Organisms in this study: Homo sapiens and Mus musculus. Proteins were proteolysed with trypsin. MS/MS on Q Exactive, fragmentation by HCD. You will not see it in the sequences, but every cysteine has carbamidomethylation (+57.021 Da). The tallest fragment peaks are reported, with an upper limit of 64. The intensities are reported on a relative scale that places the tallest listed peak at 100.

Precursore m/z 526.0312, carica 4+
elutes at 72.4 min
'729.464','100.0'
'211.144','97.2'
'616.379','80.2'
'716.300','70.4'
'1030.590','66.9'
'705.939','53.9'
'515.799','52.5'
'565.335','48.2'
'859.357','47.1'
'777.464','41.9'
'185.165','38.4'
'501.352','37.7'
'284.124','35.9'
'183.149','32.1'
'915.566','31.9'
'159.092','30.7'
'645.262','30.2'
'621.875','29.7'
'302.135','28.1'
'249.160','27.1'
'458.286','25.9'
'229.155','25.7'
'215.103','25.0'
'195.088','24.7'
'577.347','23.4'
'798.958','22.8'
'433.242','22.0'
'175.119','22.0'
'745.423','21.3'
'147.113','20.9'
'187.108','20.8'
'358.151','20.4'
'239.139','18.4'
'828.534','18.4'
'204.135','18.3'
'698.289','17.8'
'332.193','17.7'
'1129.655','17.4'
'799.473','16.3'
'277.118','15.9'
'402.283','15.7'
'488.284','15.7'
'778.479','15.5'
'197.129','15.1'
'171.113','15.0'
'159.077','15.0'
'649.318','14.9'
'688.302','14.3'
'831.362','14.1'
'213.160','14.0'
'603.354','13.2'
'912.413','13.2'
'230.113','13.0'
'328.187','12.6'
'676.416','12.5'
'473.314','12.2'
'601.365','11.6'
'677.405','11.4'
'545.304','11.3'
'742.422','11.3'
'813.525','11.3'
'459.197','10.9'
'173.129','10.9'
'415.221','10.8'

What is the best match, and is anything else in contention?
GHYTEGAE(+14.02)LVDSVLDVVRK
Chance of being right: 0.90

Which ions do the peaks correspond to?
147.11 -> y(1)+ +K, 402.28 -> y(3)+ +VR, 501.35 -> y(4)+ +V, 616.38 -> y(5)+ +D, 729.46 -> y(6)+ +L, 828.53 -> y(7)+ +V, 915.57 -> y(8)+ +S, 458.29 -> y(8)++, 1030.59 -> y(9)+ +D, 515.80 -> y(9)++, 1129.66 -> y(10)+ +V, 565.34 -> y(10)++, 621.88 -> y(11)++ +L, 195.09 -> b(2)+ +GH, 358.15 -> b(3)+ +Y, 459.20 -> b(4)+ +T, 645.26 -> b(6)+ +EG, 716.30 -> b(7)+ +A, 859.36 -> b(8)+ +E(+14.02), 698.29 -> b(7)-H2O+, 688.30 -> a(7)+, 831.36 -> a(8)+, 185.17 -> int LV-CO, 187.11 -> int SV, 213.16 -> int LV, 215.10 -> int AE(+14.02), 284.12 -> int VDS-H2O, 302.14 -> int VDS, 328.19 -> int AE(+14.02)L, 415.22 -> int LVDS

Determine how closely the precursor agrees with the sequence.
m/z (calc) = 526.0286; error = +5.0 ppm.

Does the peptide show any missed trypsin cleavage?
1, namely after R18.